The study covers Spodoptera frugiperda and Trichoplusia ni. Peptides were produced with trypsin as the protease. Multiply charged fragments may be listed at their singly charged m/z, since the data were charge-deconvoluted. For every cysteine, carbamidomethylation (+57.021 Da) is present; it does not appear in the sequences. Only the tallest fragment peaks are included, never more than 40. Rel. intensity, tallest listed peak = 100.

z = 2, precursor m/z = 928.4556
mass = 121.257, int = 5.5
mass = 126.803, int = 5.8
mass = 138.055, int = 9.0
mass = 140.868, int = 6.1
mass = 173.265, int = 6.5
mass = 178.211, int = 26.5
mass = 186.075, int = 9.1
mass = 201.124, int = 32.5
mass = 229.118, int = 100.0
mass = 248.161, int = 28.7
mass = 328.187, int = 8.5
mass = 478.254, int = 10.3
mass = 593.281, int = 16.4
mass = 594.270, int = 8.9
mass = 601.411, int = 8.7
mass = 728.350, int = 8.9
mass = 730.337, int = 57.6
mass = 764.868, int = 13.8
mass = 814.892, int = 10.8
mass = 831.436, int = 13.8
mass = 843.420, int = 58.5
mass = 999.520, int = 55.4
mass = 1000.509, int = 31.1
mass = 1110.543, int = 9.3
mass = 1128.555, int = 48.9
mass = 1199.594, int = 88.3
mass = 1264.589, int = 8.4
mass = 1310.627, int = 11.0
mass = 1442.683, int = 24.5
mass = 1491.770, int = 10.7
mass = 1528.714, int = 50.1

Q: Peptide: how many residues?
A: Residues: 17.

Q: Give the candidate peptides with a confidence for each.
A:
1. VEVSNQAEGVLHDTETK [0.99]

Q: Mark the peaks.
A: 248.161: y2, 478.254: y4, 593.281: y5, 730.337: y6, 843.420: y7, 999.520: y9, 1128.555: y10, 1199.594: y11, 1528.714: y14, 764.868: y14++, 229.118: b2, 328.187: b3, 728.350: b7, 1110.543: y10-H2O, 1310.627: y12-NH3, 201.124: a2

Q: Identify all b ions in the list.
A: b2, b3 and b7.

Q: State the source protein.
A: Heat shock 70 kDa protein cognate 5 (LOC118278928, A0A5Q0TYX6, Spodoptera frugiperda), residues 586 to 602 (other genes whose proteins hold it: 3).